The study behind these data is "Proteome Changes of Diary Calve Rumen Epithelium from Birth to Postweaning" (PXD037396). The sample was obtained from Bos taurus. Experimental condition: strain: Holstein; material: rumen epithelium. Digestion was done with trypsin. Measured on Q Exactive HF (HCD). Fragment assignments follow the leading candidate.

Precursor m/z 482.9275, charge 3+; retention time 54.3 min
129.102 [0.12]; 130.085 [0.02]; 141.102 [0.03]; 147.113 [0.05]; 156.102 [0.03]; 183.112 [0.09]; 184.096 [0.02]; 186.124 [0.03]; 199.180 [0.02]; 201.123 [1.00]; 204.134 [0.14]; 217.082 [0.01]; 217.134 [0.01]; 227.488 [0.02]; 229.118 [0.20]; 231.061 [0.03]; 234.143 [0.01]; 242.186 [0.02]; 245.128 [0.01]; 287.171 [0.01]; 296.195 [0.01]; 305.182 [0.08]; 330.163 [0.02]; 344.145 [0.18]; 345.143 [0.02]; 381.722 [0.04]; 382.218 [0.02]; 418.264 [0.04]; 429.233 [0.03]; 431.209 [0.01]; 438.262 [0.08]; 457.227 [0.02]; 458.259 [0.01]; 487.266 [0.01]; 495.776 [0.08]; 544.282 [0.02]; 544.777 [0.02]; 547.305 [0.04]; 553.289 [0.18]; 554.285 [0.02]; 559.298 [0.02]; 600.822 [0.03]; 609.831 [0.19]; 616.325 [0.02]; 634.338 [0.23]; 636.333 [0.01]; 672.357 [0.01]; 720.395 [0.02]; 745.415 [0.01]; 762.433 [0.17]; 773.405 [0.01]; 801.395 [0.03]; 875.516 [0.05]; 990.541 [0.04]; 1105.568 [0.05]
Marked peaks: [(129.102, "y1-H2O"), (130.085, "y1-NH3"), (147.113, "y1"), (186.124, "y2-H2O"), (201.123, "a2"), (204.134, "y2"), (217.082, "internal SE"), (229.118, "b2"), (231.061, "internal DD"), (242.186, "internal LK"), (287.171, "y3-H2O"), (305.182, "y3"), (330.163, "internal SEL"), (344.145, "internal LDD"), (381.722, "y7 2+"), (418.264, "y4"), (429.233, "a4"), (431.209, "internal SELT"), (438.262, "y8 2+"), (457.227, "b4"), (458.259, "internal LKSE"), (487.266, "y9-NH3 2+"), (495.776, "y9 2+"), (544.282, "y10-H2O 2+"), (544.777, "y10-NH3 2+"), (547.305, "y5"), (553.289, "y10 2+"), (600.822, "y11-H2O 2+"), (609.831, "y11 2+"), (616.325, "y6-H2O"), (634.338, "y6"), (745.415, "y7-NH3"), (762.433, "y7"), (875.516, "y8"), (990.541, "y9"), (1105.568, "y10")]
Rank 1: DLLDDLKSELTGK - secure, 99%
Mods: none
Elemental formula: C62H107N15O24
Theoretical neutral mass: 1445.7613 Da
Precursor error: -0.5 ppm
Matched intensity: 88%